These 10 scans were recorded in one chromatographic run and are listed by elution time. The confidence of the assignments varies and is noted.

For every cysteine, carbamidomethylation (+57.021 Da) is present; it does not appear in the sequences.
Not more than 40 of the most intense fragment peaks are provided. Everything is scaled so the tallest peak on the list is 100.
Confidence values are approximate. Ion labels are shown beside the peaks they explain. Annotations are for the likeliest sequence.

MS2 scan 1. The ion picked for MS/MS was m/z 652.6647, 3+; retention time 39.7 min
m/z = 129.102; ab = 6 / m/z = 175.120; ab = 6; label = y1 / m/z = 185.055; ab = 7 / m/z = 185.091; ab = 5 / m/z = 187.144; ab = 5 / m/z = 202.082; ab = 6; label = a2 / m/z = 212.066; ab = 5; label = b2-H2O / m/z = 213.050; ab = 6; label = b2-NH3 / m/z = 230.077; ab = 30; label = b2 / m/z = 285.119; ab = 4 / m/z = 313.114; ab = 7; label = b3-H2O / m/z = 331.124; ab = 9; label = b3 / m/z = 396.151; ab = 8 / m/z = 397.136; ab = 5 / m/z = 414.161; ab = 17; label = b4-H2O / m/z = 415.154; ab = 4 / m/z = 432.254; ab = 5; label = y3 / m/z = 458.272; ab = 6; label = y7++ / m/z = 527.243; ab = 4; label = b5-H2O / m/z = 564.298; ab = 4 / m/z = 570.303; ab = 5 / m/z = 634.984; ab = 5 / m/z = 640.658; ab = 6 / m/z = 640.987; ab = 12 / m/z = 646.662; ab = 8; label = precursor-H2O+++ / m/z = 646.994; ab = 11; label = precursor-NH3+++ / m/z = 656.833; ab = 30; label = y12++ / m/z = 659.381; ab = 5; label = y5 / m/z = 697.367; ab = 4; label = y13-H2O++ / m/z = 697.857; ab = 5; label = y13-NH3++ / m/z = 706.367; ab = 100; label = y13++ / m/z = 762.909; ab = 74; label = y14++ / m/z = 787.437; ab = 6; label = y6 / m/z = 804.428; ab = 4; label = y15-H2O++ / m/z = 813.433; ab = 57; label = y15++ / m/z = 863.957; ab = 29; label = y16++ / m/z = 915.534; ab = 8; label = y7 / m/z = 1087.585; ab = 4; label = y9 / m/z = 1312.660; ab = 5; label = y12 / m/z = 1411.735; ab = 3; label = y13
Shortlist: {"DNTTIVN[-17.0265]GAGDKQNIKER": "medium, 70%"}

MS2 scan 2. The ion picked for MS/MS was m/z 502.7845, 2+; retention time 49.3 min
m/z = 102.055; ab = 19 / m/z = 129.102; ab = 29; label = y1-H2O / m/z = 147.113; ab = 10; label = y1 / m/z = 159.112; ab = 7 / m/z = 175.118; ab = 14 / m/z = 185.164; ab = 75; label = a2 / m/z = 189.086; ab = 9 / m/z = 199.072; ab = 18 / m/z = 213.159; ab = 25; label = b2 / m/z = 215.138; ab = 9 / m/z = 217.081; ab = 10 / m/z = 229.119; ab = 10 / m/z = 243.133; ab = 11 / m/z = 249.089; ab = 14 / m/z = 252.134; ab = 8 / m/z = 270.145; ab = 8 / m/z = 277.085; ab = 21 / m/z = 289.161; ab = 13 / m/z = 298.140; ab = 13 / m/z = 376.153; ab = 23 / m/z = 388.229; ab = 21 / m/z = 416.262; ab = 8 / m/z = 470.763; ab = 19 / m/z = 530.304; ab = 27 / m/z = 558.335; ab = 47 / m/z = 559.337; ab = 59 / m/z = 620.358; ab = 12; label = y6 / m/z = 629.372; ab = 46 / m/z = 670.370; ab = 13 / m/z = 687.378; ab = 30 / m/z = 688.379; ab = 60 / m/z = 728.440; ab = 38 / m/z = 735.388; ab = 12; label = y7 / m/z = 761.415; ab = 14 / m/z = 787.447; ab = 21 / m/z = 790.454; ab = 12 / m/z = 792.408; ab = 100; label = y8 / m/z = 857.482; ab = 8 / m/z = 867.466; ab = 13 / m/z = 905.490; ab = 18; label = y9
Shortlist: {"VLGN[+0.9840]GTLTTK": "high, 99%"}
Explained intensity: 30%
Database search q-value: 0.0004

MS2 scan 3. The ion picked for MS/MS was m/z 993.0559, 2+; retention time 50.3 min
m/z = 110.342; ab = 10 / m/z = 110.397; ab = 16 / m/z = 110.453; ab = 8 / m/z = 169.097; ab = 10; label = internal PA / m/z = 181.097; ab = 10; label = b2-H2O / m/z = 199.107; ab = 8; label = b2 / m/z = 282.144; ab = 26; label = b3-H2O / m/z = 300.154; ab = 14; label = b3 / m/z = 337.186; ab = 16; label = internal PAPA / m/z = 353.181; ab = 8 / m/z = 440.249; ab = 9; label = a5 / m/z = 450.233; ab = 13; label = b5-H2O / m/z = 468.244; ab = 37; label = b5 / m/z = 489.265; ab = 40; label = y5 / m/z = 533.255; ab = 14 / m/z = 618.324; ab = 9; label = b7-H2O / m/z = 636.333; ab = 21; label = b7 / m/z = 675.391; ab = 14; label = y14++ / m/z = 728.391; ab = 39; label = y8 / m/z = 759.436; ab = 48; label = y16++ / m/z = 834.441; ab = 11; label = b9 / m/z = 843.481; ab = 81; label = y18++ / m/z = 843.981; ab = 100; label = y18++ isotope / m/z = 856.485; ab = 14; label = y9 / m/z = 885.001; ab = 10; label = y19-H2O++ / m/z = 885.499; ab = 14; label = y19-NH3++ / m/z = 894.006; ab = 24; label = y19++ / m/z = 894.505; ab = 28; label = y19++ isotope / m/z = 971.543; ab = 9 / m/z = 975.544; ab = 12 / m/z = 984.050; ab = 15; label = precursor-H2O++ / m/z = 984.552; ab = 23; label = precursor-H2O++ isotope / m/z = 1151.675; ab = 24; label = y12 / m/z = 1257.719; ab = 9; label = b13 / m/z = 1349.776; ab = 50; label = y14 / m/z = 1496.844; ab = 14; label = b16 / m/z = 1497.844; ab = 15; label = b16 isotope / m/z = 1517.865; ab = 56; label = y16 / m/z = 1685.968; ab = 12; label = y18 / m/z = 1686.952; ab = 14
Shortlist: {"PTTPAPAPTPVVKPAAPSTGK": "fairly high, 90%"}
Explained intensity: 90%
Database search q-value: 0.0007

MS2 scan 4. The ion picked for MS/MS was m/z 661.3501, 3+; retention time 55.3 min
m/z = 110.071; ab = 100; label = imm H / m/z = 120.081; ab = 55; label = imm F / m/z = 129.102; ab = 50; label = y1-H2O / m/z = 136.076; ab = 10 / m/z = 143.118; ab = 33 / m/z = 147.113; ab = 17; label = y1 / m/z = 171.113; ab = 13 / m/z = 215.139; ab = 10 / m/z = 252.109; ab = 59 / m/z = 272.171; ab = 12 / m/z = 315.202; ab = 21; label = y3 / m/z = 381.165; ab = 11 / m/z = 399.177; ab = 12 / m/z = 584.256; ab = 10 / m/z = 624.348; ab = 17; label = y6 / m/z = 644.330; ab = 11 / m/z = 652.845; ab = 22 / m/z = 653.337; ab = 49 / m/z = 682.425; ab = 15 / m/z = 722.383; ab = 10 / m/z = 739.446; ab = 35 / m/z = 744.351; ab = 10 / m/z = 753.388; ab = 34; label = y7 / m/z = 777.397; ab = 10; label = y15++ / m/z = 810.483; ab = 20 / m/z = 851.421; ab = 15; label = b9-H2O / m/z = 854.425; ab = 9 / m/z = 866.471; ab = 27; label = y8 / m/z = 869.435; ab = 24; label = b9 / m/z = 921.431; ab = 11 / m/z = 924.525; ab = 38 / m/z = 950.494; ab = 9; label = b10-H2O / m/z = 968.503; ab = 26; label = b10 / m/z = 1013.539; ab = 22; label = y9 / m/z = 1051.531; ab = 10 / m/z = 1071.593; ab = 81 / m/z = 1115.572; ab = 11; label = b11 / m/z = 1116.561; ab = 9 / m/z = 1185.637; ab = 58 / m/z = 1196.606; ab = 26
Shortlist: {"EGLKPGETGVFLETAHPAK selected as M+1": "fairly high, 90%"}
Explained intensity: 43%
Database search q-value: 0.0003

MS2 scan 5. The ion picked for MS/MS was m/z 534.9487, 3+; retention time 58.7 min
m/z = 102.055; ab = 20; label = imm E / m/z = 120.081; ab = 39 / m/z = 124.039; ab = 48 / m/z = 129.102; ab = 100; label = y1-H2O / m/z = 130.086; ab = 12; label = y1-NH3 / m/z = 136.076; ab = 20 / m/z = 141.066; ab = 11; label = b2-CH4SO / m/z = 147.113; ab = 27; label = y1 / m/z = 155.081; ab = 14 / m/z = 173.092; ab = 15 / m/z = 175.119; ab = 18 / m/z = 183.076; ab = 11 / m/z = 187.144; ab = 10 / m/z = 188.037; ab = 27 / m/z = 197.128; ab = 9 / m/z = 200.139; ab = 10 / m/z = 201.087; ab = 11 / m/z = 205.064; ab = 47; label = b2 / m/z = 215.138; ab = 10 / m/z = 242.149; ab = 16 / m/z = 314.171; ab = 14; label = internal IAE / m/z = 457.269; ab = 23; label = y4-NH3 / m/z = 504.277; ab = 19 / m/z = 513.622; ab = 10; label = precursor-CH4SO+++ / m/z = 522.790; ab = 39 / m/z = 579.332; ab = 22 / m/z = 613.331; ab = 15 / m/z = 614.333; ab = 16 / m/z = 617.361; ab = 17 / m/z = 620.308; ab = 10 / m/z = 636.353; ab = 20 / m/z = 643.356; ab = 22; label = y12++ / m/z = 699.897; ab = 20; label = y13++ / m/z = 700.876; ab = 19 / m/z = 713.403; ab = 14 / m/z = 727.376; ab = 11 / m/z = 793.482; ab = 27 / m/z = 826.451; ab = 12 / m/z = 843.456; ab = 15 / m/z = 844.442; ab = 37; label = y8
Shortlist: {"GM[+15.9949]IAEIKPN[+0.9840]GTDIVK": "medium, 65%"}

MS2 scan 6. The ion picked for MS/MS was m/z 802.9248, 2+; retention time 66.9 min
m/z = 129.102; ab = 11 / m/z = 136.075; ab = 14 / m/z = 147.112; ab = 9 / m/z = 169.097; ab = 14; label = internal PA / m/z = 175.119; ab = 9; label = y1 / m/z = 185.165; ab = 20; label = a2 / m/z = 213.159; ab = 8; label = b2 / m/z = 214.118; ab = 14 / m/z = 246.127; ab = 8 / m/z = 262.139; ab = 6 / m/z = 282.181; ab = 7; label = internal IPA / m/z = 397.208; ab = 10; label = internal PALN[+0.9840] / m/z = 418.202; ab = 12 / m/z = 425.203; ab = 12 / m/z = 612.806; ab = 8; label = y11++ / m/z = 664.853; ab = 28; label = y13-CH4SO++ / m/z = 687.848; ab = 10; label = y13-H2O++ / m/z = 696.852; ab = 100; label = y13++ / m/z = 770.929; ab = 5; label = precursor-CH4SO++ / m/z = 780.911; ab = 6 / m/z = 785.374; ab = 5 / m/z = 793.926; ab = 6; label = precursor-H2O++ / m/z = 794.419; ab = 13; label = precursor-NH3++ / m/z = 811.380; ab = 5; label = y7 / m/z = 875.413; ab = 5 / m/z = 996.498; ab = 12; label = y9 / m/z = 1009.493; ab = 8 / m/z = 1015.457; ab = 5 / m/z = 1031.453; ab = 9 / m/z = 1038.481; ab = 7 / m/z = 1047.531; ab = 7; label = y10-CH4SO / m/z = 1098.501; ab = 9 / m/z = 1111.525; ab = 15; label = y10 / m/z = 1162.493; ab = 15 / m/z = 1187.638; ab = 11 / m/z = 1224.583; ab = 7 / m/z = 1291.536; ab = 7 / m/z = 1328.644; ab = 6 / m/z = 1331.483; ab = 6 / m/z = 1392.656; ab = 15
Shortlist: {"VIPALN[+0.9840]GKLTGM[+15.9949]SMR": "low, 45%", "VIPALN[+0.9840]GKLTGMSM[+15.9949]R": "low, 45%"}

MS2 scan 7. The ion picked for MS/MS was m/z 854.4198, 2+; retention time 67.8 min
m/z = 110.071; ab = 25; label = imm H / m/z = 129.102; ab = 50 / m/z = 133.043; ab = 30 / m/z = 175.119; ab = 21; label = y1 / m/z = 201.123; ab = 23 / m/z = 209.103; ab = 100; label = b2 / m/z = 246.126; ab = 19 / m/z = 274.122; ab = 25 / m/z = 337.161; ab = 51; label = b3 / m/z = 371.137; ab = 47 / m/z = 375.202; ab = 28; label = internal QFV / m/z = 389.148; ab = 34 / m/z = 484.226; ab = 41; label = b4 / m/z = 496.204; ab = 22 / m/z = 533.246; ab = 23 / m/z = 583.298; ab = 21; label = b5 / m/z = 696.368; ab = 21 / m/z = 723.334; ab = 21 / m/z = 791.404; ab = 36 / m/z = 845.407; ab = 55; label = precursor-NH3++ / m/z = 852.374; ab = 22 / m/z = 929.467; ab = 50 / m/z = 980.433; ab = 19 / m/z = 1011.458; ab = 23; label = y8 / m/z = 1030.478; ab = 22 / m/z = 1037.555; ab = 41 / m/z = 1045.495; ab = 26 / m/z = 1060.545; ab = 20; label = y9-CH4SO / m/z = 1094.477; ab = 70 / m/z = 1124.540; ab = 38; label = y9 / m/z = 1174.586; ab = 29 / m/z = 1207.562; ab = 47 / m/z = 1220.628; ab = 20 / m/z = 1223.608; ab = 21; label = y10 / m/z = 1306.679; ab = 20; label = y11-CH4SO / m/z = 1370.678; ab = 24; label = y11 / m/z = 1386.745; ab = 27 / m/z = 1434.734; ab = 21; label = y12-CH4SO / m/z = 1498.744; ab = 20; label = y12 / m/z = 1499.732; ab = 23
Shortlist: {"AHQFVLEADQVM[+15.9949]FR selected as M+1": "fairly high, 90%"}
Explained intensity: 41%
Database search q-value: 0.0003

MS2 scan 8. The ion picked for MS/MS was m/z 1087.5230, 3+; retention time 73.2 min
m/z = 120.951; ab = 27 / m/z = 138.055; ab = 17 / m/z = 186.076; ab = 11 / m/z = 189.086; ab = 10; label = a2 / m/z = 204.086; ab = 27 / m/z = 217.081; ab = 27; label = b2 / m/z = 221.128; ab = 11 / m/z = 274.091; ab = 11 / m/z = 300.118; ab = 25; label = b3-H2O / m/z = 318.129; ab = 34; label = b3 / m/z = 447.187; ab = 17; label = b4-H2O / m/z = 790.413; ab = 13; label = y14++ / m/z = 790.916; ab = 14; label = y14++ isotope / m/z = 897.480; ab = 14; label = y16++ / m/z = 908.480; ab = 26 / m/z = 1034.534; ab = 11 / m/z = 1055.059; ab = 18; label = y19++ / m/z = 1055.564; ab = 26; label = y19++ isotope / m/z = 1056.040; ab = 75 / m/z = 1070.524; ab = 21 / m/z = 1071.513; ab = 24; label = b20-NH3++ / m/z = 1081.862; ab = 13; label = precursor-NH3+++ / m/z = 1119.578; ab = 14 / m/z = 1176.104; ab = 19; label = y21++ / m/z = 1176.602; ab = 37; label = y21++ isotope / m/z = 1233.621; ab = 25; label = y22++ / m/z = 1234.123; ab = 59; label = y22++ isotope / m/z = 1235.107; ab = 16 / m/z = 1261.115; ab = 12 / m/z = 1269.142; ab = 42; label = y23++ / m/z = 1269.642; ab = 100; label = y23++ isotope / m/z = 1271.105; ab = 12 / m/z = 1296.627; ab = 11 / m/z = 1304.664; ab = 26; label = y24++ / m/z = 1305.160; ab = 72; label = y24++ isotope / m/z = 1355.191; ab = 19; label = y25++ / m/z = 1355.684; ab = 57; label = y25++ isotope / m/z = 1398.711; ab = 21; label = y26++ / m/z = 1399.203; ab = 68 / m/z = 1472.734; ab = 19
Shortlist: {"SETFSTAADNQSEVTIHVLQGERPMAAQN[+0.9840]K": "medium, 65%", "SETFSTAADNQSEVTIHVLQ[+0.9840]GERPMAAQNK": "very low, 10%", "SETFSTAADNQSEVTIHVLQGERPMAAQ[+0.9840]NK": "very low, 10%"}

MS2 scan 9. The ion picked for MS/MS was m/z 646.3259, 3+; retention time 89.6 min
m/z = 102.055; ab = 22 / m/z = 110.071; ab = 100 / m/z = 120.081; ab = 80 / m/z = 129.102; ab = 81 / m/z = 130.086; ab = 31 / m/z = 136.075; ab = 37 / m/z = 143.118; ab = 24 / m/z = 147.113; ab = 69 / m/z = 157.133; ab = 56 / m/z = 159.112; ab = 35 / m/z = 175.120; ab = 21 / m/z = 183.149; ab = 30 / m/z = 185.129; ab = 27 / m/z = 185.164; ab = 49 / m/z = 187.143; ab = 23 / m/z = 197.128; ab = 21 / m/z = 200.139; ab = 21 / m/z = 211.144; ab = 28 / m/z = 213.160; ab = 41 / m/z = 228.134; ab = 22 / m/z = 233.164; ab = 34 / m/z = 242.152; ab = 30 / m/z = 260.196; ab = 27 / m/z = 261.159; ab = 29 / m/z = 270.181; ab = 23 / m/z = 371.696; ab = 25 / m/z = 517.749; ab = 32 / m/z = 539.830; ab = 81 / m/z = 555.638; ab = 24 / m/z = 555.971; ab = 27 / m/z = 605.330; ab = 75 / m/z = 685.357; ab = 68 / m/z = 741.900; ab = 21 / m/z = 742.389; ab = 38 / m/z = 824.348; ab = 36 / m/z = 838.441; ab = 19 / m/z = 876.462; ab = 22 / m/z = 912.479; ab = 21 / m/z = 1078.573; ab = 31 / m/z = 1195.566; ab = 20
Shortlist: no confident match

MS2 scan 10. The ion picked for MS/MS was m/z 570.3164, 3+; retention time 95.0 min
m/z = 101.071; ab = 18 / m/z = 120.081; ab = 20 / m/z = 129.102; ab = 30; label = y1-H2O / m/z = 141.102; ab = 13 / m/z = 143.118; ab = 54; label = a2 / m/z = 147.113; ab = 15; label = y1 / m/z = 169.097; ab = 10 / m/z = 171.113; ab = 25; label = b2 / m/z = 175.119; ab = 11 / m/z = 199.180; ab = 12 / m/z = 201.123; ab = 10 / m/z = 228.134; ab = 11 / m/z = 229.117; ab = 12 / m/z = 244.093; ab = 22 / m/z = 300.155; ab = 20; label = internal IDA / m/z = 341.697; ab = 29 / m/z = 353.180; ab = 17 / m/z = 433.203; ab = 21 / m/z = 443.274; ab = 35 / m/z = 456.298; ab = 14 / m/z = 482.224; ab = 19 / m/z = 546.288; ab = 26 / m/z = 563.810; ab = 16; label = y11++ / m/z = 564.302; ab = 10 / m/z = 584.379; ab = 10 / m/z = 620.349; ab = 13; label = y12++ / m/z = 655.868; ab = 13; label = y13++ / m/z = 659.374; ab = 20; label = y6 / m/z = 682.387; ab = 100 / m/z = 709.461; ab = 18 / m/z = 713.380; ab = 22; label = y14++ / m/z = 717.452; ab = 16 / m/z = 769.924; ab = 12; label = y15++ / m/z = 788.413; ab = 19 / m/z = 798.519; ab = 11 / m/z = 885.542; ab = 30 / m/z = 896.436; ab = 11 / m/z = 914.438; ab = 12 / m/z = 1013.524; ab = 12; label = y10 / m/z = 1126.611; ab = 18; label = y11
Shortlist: {"GIIDAILD[-18.0106]GSIDKAPTK": "low, 50%", "GIIDAILDGS[-18.0106]IDKAPTK": "very low, 35%"}

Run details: Protease used: trypsin. The spectra come from Orbitrap Exploris 480, and fragmentation was by HCD.